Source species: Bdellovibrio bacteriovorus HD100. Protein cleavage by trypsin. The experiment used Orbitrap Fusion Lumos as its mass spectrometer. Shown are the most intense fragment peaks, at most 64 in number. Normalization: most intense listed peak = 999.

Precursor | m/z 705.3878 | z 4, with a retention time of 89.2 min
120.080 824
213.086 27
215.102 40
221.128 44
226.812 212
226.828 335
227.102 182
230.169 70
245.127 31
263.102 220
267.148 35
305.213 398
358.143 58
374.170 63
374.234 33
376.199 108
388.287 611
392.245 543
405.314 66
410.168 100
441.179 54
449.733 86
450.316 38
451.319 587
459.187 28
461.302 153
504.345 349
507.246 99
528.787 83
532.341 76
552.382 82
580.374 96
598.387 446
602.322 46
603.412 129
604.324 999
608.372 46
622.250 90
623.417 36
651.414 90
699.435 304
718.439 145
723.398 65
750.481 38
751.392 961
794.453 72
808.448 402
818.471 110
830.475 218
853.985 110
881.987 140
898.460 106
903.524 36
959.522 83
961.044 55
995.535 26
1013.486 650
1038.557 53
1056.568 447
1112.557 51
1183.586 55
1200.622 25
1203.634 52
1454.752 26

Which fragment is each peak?
451.319	y(1)
598.387	y(2)
699.435	y(3)
830.475	y(4)
959.522	y(5)
1056.568	y(6)
528.787	y(6)²⁺
1203.634	y(7)
602.322	y(7)²⁺
818.471	y(8)²⁺
853.985	y(9)²⁺
903.524	y(10)²⁺
961.044	y(11)²⁺
392.245	b(1)
604.324	b(3)
751.392	b(4)
898.460	b(5)
1013.486	b(6)
1112.557	b(7)
1183.586	b(8)
808.448	b(9)²⁺
881.987	b(10)²⁺
580.374	y(2)-H2O
1038.557	y(6)-H2O
461.302	a(2)
723.398	a(4)
213.086	internal PD
215.102	internal DV
227.102	internal PE
245.127	internal FP
263.102	internal DF
358.143	internal PEM
374.170	internal FPE
410.168	internal DFF
459.187	internal PEMT
504.345	internal AK(tmtpro)
603.412	internal VAK(tmtpro)
622.250	internal PDFFD
651.414	internal AK(tmtpro)F
718.439	internal DVAK(tmtpro)
750.481	internal VAK(tmtpro)F
120.080	Imm-F
305.213	tag ion

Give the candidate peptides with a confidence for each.
(tmtpro)-SPDFFDVAK(tmtpro)FPEMTFK(tmtpro)
Estimated probability: 0.99